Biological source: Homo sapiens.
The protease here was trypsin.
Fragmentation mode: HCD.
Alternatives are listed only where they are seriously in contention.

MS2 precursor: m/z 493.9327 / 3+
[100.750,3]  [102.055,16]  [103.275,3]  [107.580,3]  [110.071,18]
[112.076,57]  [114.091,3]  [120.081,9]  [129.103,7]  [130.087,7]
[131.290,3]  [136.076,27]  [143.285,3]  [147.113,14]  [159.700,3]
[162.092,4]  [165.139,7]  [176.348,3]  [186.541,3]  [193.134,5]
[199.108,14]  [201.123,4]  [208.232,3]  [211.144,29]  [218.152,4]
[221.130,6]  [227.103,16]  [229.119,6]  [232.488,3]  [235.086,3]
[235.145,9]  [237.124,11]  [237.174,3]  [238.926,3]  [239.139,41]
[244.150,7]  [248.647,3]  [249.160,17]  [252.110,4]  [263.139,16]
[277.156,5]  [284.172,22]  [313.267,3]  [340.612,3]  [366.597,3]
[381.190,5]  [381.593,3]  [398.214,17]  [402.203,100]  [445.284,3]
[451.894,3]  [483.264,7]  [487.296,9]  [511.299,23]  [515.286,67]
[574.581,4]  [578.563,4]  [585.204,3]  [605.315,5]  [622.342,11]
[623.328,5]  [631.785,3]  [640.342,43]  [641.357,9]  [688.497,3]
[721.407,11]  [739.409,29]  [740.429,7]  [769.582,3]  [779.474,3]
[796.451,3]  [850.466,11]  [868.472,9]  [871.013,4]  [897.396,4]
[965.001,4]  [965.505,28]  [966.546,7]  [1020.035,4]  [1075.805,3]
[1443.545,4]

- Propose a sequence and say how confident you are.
  [+42.0106]-PVYIPEVELNHK, 0.99

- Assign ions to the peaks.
  102.055 is imm. E | 110.071 is imm. H | 112.076 is a1 | 129.103 is y1-H2O | 130.087 is y1-NH3 | 136.076 is imm. Y | 147.113 is y1 | 199.108 is int(PE-CO) | 201.123 is int(EV-CO) | 211.144 is a2 | 221.130 is b2-H2O | 227.103 is int(PE) | 229.119 is int(EV) | 235.145 is int(VY-CO) | 239.139 is b2 | 249.160 is int(YI-CO) | 252.110 is int(NH) | 263.139 is int(VY) | 277.156 is int(YI) | 284.172 is y2 | 381.190 is y3-NH3 | 398.214 is y3 | 402.203 is b3 | 511.299 is y4 | 515.286 is b4 | 640.342 is y5 | 739.409 is y6 | 965.505 is y8

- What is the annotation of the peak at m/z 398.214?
  The ion at m/z 398.214 is y3, corresponding to the last 3 residues (NHK), charge 1+.